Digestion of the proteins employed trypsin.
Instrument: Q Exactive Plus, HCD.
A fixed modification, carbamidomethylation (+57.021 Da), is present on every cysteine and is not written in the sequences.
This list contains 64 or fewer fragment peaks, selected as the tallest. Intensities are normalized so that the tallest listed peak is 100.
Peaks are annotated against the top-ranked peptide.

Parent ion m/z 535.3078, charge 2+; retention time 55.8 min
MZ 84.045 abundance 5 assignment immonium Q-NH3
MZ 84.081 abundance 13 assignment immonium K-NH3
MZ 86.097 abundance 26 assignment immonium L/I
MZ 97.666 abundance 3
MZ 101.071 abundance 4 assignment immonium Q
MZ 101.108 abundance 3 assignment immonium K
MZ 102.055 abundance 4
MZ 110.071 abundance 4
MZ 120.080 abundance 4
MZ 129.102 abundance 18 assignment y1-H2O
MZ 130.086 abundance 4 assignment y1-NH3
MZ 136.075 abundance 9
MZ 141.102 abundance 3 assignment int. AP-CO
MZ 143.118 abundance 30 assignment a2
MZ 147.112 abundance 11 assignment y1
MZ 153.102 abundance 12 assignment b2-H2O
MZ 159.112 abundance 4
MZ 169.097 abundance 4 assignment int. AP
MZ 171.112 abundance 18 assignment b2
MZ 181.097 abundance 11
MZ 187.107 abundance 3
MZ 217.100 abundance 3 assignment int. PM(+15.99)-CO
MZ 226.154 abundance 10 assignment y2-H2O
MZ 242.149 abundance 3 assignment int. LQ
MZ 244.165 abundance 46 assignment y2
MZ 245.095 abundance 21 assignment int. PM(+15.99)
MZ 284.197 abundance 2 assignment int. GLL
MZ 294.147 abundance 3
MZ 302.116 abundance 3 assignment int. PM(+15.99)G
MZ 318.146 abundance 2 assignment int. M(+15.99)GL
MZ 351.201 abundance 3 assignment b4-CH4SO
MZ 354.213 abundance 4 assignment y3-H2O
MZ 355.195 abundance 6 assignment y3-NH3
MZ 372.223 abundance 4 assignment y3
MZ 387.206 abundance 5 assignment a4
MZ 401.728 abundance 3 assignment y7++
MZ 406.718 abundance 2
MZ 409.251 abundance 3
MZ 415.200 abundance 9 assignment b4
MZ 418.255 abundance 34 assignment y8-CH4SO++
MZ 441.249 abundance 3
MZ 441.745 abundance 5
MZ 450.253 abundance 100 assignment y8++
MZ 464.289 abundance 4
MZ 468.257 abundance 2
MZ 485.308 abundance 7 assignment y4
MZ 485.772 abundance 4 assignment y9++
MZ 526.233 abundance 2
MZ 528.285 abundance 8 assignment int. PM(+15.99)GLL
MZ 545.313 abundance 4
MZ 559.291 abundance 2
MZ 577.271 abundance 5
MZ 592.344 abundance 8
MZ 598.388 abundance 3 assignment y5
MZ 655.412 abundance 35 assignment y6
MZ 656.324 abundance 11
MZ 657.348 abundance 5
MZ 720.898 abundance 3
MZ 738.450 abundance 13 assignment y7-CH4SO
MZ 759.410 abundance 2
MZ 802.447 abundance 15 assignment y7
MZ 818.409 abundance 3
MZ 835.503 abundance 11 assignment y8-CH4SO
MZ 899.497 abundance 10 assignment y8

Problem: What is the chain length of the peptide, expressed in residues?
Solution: Residues: 10.

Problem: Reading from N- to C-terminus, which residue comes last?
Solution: The residue is lysine (K).

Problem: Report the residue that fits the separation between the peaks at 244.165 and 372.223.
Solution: The residue matching the gap of 128.058 is glutamine (Q), residue mass 128.059.

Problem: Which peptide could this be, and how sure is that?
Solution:
- VAPM(+15.99)GLLQPK | 99%

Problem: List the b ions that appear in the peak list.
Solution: b2 and b4.

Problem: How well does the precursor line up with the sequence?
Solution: m/z calculated: 535.3074. Resulting error: +0.8 ppm.